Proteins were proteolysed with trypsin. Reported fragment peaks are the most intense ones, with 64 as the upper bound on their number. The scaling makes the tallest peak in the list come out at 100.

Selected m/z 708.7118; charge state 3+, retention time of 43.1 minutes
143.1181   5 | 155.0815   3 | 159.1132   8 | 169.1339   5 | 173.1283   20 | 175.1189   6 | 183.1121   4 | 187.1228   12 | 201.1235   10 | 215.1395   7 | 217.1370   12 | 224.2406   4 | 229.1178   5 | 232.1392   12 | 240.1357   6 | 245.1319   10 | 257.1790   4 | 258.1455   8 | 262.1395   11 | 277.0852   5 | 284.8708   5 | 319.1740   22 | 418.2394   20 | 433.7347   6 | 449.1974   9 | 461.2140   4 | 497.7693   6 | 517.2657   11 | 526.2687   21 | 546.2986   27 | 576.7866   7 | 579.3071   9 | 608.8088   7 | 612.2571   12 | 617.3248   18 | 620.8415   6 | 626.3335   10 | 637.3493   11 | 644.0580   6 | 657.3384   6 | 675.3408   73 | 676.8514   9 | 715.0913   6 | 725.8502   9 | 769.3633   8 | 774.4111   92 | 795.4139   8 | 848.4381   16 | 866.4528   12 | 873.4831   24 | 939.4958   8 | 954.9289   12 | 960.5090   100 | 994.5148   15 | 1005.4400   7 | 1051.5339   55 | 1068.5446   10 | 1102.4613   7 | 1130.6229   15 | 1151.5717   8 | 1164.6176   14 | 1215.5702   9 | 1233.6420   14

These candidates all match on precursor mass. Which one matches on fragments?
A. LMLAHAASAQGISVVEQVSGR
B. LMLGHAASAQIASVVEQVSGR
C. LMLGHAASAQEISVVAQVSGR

LMLAHAASAQGISVVEQVSGR, listed as A. Matching the b and y ions to the spectrum gives 21 for A, 12 for B and 7 for C.

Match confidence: very high, 99%
Identified fragments: 173.1283: int. IS-CO | 175.1189: y1+ | 183.1121: int. IS-H2O | 201.1235: int. IS | 217.1370: a2+ | 229.1178: int. VE | 232.1392: y2+ | 240.1357: int. GIS-H2O | 245.1319: b2+ | 258.1455: int. GIS | 319.1740: y3+ | 418.2394: y4+ | 433.7347: b9++ | 517.2657: b11-H2O++ | 526.2687: b11++ | 546.2986: y5+ | 617.3248: b13-H2O++ | 620.8415: y12-H2O++ | 626.3335: b13++ | 637.3493: b6+ | 657.3384: y6-H2O+ | 675.3408: y6+ | 774.4111: y7+ | 795.4139: b8+ | 848.4381: y17++ | 866.4528: b9+ | 873.4831: y8+ | 960.5090: y9+ | 994.5148: b10+ | 1051.5339: b11+ | 1130.6229: y11+ | 1164.6176: b12+ | 1233.6420: b13-H2O+